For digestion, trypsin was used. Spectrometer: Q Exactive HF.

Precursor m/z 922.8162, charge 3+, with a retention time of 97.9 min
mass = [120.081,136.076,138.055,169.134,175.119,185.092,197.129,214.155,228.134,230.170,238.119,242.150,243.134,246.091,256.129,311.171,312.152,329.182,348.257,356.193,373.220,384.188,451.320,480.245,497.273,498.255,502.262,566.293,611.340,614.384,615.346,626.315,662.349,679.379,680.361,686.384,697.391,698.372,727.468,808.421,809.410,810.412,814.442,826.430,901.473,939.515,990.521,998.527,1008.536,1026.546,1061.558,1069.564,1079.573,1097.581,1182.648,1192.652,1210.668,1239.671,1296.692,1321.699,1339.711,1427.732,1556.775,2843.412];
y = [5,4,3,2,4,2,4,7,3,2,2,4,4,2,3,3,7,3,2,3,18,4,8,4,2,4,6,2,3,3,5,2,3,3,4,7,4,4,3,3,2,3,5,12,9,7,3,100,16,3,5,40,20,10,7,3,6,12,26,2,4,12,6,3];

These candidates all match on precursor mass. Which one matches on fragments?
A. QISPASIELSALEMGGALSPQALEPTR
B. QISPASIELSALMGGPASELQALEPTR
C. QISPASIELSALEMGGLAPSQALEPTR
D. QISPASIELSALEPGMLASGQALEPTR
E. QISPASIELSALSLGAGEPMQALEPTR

Answer: C

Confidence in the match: high
Marked peaks:
| m/z | ion |
|---|---|
| 175.119 | y1 |
| 185.092 | int SP |
| 214.155 | a2 |
| 228.134 | int GGL |
| 238.119 | int SPA-H2O |
| 242.150 | b2 |
| 243.134 | int IE |
| 246.091 | int MGG |
| 256.129 | int SPA |
| 311.171 | b3-H2O |
| 312.152 | b3-NH3 |
| 329.182 | b3 |
| 356.193 | y3-NH3 |
| 373.220 | y3 |
| 384.188 | int APSQ |
| 480.245 | b5-NH3 |
| 497.273 | b5 |
| 498.255 | int PASIE |
| 502.262 | y4 |
| 566.293 | b6-H2O |
| 611.340 | int PASIEL |
| 615.346 | y5 |
| 626.315 | int PSQALE |
| 679.379 | b7-H2O |
| 680.361 | b7-NH3 |
| 686.384 | y6 |
| 697.391 | b7 |
| 808.421 | b8-H2O |
| 809.410 | b8-NH3 |
| 814.442 | y7 |
| 826.430 | b8 |
| 901.473 | y8 |
| 939.515 | b9 |
| 998.527 | y9 |
| 1008.536 | b10-H2O |
| 1026.546 | b10 |
| 1069.564 | y10 |
| 1079.573 | b11-H2O |
| 1097.581 | b11 |
| 1182.648 | y11 |
| 1192.652 | b12-H2O |
| 1210.668 | b12 |
| 1239.671 | y12 |
| 1296.692 | y13 |
| 1321.699 | b13-H2O |
| 1339.711 | b13 |
| 1427.732 | y14 |
| 1556.775 | y15 |